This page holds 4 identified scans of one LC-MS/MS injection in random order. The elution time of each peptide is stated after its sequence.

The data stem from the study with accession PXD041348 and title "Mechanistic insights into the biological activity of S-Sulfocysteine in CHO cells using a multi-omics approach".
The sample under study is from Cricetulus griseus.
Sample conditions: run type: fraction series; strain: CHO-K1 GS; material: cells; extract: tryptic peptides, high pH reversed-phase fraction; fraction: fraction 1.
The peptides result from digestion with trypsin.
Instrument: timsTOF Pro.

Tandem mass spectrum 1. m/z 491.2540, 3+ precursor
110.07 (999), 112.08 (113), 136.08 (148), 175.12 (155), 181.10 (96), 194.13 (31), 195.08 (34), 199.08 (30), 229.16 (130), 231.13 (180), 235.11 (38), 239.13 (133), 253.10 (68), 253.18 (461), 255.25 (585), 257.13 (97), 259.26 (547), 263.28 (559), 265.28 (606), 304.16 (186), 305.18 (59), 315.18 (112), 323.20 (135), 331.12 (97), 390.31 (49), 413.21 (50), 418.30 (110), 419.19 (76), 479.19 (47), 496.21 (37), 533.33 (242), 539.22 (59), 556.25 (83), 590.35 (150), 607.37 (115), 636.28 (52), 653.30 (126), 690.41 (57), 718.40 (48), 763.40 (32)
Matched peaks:
175.12,y1 +R
304.16,y2 +E
419.19,y3 +D
556.25,y4 +H
653.30,y5 +P
418.30,b1 +[TMTpro]-L
533.33,b2 +D
590.35,b3 +G
718.40,b4 +Q
539.22,y4-NH3
636.28,y5-NH3
479.19,PHDE internal
110.07,H immonium
Top hit: [TMTpro]-LDGQTPHDER (very high)
Elution time: 38.8 minutes

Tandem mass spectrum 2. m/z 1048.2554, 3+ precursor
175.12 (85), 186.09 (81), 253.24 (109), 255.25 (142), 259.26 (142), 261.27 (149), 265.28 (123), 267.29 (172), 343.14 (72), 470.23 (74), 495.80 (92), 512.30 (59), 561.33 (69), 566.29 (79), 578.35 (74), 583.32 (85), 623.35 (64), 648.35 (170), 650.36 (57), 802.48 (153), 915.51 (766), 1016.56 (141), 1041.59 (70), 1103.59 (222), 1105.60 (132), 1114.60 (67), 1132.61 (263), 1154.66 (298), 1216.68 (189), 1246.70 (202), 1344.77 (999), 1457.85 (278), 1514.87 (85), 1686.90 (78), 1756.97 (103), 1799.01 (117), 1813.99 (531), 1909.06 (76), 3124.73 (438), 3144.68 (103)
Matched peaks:
175.12,y1 +R
561.33,y4 +C[Carbamidomethyl]II
648.35,y5 +S
915.51,y8 +PAV
1016.56,y9 +T
1103.59,y10 +S
1216.68,y11 +L
1799.01,y17
1114.60,y21++
802.48,b6
1132.61,b9 +IGC[Carbamidomethyl]
1344.77,b11 +LV
1457.85,b12 +I
1514.87,b13 +G
1756.97,b15 +QN
1813.99,b16 +G
1105.60,y21-H2O++
1909.06,b17-H2O
Top hit: [TMTpro]-IAAANGIGC[Carbamidomethyl]LVIGQNGILSTPAVSC[Carbamidomethyl]IIR (very high)
Elution time: 169.0 minutes

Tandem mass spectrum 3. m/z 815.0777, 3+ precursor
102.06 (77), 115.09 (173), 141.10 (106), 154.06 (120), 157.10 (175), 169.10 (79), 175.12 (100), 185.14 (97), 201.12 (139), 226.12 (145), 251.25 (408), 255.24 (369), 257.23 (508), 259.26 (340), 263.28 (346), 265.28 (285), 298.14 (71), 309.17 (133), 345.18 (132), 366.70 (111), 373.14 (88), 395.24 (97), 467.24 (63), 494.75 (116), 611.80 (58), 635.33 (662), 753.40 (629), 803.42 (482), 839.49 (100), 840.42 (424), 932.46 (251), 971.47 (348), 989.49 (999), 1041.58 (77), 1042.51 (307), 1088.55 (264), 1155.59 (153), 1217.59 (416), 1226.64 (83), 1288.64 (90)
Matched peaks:
175.12,y1 +R
753.40,y6
840.42,y7 +S
971.47,y8 +M
1042.51,y9 +A
1155.59,y10 +L
1226.64,y11 +A
635.33,b4
803.42,b6 +PA
932.46,b7 +E
989.49,b8 +G
1088.55,b9 +V
1217.59,b10 +E
1288.64,b11 +A
141.10,PA-CO internal
157.10,GV internal
169.10,PA internal
226.12,PQ internal
298.14,PAE internal
Top hit: [TMTpro]-DTGGPAEGVEALAMSPQQPQR (very high)
Elution time: 105.9 minutes

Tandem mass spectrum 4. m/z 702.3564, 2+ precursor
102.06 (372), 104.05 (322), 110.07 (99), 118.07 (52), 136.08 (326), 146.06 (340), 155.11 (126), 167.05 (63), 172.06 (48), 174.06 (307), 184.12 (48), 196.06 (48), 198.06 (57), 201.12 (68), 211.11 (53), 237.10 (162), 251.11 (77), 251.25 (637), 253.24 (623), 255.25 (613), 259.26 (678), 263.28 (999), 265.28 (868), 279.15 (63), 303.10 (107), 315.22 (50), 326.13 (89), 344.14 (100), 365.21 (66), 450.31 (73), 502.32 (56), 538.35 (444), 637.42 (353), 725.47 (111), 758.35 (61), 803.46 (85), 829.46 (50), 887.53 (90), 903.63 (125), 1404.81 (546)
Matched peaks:
538.35,y2 +SK[TMTpro]
637.42,y3 +V
887.53,y5 +YS
174.06,b1 +[Acetyl]-M
303.10,b2 +E
146.06,a1
102.06,E immonium
104.05,M immonium
136.08,Y immonium
Top hit: [Acetyl]-MEVDYSVSK[TMTpro] (very high)
Elution time: 107.5 minutes